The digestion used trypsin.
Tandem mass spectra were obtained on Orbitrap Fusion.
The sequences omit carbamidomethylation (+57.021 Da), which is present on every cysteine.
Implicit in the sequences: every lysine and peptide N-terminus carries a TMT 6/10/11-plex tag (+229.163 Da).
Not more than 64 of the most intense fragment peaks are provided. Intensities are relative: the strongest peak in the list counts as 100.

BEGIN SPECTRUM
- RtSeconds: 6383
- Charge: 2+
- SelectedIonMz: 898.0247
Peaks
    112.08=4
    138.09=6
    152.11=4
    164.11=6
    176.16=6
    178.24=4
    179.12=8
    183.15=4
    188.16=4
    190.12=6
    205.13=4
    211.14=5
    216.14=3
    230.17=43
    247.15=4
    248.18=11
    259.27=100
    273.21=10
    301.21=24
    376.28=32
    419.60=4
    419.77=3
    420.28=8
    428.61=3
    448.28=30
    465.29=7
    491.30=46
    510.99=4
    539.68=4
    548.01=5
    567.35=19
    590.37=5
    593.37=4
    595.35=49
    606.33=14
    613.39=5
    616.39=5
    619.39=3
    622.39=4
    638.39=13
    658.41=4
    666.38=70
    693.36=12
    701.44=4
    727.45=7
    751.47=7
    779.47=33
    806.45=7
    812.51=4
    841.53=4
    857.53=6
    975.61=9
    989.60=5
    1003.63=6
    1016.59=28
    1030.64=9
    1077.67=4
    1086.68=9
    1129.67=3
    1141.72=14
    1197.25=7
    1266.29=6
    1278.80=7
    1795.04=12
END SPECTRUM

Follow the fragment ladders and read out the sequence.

Precursor: m/z 898.0247; charge: 2+; neutral mass: 1794.035 Da.

From the C-terminus, the y series, with water plus one proton (19.018) as its origin:
y1 376.28: +357.26 = K(+229.16)
y2 491.30: +115.02 = D
y3 606.33: +115.03 = maybe D
y4 693.36: +87.03 = S
y5 806.45: +113.09 = L/I
y7 1016.59: +210.14 = tentatively L/I + P, order unknown
y8 1129.67: +113.08 = L/I
Between the last y ion and the whole peptide (MH+): 665.37 = an unresolved gap

The b ions, taken from the N-terminus, build up from a proton (1.007):
b1 301.21: +300.20 = A with the terminal +229.16
b2 448.28: +147.07 = F
b3 595.35: +147.07 = F
b4 666.38: +71.03 = A
b5 779.47: +113.09 = L/I
b7 989.60: +210.13 = tentatively L/I + P, order unknown

The steps fix AFFAL[gap 210.13]LS[gap 115.03]DK, where a mass stands for residues that they leave open. Read L as L or I.

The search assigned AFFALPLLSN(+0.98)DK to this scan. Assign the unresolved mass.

The gap of 210.13 is PL, calculated 210.137.
The gap of 115.03 is N(+0.98), calculated 115.027.
Peptide mass: 1794.033 Da (calculated).

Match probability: 99%
Peak labels: 183.15 [internal LP-CO], 211.14 [internal LP], 230.17 [cleaved tag], 273.21 [a1], 301.21 [b1], 376.28 [y1], 420.28 [a2], 448.28 [b2], 491.30 [y2], 567.35 [a3], 595.35 [b3], 606.33 [y3], 638.39 [a4], 666.38 [b4], 693.36 [y4], 751.47 [a5], 779.47 [b5], 806.45 [y5], 989.60 [b7], 1016.59 [y7], 1129.67 [y8], 1795.04 [parent]